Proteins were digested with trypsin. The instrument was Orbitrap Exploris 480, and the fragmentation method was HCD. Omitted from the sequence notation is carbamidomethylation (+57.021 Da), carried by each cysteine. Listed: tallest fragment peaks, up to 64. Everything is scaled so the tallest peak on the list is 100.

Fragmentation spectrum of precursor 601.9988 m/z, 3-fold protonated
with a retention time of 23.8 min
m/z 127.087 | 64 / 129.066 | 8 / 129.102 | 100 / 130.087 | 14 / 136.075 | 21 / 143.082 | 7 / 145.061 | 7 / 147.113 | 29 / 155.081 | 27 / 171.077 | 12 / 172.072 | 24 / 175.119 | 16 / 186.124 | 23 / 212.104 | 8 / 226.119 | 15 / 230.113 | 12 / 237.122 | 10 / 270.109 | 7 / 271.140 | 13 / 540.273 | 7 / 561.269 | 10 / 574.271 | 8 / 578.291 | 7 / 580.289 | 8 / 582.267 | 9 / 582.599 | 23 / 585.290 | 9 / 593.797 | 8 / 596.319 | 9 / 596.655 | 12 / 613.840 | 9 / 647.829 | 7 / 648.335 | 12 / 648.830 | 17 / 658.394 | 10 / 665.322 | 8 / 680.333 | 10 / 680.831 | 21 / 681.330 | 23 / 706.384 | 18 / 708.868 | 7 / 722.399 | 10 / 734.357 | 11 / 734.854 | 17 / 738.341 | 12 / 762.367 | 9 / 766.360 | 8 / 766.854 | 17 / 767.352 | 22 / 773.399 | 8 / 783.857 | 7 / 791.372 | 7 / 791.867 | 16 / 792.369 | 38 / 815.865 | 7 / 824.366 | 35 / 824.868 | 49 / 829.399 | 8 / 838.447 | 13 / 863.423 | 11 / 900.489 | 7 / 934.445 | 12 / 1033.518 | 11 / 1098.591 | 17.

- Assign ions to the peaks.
  147.11 -> y1 +K, 658.39 -> y6, 900.49 -> y8 +NQ, 1098.59 -> y10 +PT, 613.84 -> y11 2+ +K, 838.45 -> y16 2+, 186.12 -> b2 +KG, 578.29 -> b6, 706.38 -> b7 +K, 708.87 -> b14 2+, 129.10 -> y1-H2O, 130.09 -> y1-NH3, 561.27 -> b6-NH3, 593.80 -> b12-NH3 2+, 596.32 -> prec-NH3 3+, 136.08 -> immonium Y, 596.66 -> prec-NH3 3+ iso1

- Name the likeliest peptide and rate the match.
  KGATYGKPTNQGVNQLK, 99%

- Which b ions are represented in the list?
  b2, b6, b7 and b14.

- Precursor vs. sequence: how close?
  The deviation from the calculated m/z of 601.9952 is +5.9 ppm.